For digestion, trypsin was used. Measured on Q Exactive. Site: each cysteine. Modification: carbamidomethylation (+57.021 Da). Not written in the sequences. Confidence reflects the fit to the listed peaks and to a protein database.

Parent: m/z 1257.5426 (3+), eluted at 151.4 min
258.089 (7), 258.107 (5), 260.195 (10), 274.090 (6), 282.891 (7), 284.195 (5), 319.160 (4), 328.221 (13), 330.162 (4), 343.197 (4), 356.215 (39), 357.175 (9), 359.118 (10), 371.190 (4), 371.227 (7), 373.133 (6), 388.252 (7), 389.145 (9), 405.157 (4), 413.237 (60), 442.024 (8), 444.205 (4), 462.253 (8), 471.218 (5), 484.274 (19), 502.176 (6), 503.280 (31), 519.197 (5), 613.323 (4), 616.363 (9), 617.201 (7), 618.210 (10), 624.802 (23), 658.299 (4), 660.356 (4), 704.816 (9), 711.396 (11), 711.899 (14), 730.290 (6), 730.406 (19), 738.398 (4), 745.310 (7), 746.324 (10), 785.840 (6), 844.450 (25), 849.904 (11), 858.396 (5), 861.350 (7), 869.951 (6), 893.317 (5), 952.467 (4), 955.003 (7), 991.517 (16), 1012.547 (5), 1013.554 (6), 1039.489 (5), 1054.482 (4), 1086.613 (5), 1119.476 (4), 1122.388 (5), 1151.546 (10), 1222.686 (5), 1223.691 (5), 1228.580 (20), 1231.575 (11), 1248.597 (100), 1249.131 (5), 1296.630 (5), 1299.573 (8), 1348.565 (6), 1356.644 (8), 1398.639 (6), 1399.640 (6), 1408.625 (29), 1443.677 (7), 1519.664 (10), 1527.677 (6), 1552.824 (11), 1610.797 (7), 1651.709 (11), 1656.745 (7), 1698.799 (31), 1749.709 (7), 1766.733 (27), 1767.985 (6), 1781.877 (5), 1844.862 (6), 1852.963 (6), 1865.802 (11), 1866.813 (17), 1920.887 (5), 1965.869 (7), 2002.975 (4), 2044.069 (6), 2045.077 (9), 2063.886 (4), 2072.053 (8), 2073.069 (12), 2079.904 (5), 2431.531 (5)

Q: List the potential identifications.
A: [Acetyl]-SIIGAEDEDFENDLTDVVDDQCPCFNNIDQLK, probability 0.90

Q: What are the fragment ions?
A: 260.195 y(2), 388.252 y(3), 503.280 y(4), 616.363 y(5), 730.406 y(6), 844.450 y(7), 991.517 y(8), 1151.546 y(9), 1248.597 y(10), 624.802 y(10)++, 1408.625 y(11), 704.816 y(11)++, 1651.709 y(13), 1766.733 y(14), 1865.802 y(15), 2079.904 y(17), 356.215 b(3), 413.237 b(4), 484.274 b(5), 1119.476 b(10), 371.227 y(3)-NH3, 1231.575 y(10)-NH3, 1519.664 y(12)-NH3, 1749.709 y(14)-NH3, 328.221 a(3), 258.089 internal CP, 258.107 internal GAE, 284.195 internal IIG, 330.162 internal DLT, 357.175 internal IDQ, 359.118 internal END, 371.190 internal IGAE, 373.133 internal GAED, 405.157 internal PCF, 444.205 internal NDLT, 471.218 internal NIDQ, 519.197 internal PCFN, 746.324 internal PCFNNI, 1866.813 y(15) isotope
Further peaks fit a co-eluting peptide: LCDVGEAIQEVMESYEVELDGK/2 at m/z 1257.08, with 319.160 y(3), 389.145 b(3), 660.356 y(6), 745.310 b(7), 858.396 b(8), 1039.489 y(9), 1299.573 y(11), 1398.639 y(12), 1527.677 y(13)